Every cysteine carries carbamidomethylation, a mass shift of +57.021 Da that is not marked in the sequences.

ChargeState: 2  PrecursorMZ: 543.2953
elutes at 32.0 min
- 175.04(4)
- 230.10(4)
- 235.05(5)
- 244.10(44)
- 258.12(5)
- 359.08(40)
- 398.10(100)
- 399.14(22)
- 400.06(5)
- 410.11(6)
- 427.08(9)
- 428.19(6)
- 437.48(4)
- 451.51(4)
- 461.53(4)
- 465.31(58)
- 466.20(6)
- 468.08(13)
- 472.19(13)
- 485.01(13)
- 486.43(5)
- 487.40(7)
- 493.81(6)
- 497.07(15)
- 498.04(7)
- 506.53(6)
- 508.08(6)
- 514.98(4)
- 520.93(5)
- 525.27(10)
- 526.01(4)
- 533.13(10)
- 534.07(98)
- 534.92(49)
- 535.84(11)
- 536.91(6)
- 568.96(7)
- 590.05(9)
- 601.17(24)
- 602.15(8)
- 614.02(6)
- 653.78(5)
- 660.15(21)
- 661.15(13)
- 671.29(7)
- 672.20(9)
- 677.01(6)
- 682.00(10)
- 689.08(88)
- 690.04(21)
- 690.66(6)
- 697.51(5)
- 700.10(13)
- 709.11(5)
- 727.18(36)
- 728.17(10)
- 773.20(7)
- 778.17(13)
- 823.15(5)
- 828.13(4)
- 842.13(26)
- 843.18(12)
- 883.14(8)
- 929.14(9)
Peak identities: 244.10 is y2 +PK; 359.08 is y3 +D; 472.19 is y4 +I; 601.17 is y5 +E; 700.10 is y6 +V; 929.14 is y8 +TQ; 465.31 is y8^2; 258.12 is b3 +GVT; 485.01 is b5 +QV; 614.02 is b6 +E; 727.18 is b7 +I; 842.13 is b8 +D; 468.08 is b5-NH3; 709.11 is b7-H2O; 230.10 is a3; 534.07 is parent-H2O^2; 602.15 is y5 M+1; 728.17 is b7 M+1; 843.18 is b8 M+1
Sequence: GVTQVEIDPK - 0.99
Modifications: none; Error: -0.4 ppm; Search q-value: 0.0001; Observed mass: 1084.576 Da

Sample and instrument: Cleavage enzyme: trypsin. Note that fragmentation was by CID. MS2 resolution: low (0.5 m/z tolerance).